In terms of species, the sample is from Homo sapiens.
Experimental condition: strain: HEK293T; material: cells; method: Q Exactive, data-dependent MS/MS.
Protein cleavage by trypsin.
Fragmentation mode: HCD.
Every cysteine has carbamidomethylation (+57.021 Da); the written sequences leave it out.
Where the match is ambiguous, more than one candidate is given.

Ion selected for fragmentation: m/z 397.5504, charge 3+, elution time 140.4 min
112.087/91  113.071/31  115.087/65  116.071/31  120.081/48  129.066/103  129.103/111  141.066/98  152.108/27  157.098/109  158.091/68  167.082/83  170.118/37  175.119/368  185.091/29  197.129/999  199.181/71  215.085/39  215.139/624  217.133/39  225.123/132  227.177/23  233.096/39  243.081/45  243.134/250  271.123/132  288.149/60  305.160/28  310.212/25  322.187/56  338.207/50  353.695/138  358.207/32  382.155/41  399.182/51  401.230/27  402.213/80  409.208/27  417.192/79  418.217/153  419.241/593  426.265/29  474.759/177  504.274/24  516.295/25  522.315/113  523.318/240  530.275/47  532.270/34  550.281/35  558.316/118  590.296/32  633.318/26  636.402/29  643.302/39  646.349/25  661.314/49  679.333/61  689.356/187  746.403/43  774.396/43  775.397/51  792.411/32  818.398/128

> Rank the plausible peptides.
ELLEMRPFR
P(correct): 99%

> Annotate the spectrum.
112.087: imm R-17 | 120.081: imm F | 158.091: y1-17 | 175.119: y1 | 199.181: internal-LL-28 | 215.139: a2 | 225.123: b2-18 | 227.177: internal-LL | 243.134: b2 | 288.149: internal-MR | 305.160: y2-17 | 322.187: y2 | 338.207: b3-18 | 353.695: y5^2+ | 399.182: internal-EMR-18 | 401.230: y3-18 | 402.213: y3-17 | 409.208: y6-18^2+ | 417.192: internal-EMR | 418.217: y6^2+ | 419.241: y3 | 474.759: y7^2+ | 530.275: internal-LEMR | 532.270: internal-MRPF | 558.316: y4-17 | 689.356: y5-17 | 818.398: y6-17

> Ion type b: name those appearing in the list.
b2.

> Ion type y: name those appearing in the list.
y1, y2, y3, y5, y6 and y7.

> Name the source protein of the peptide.
Actin-related protein 5 (ACTR5, Q9H9F9), residues 510 to 518.

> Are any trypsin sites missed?
The peptide contains none.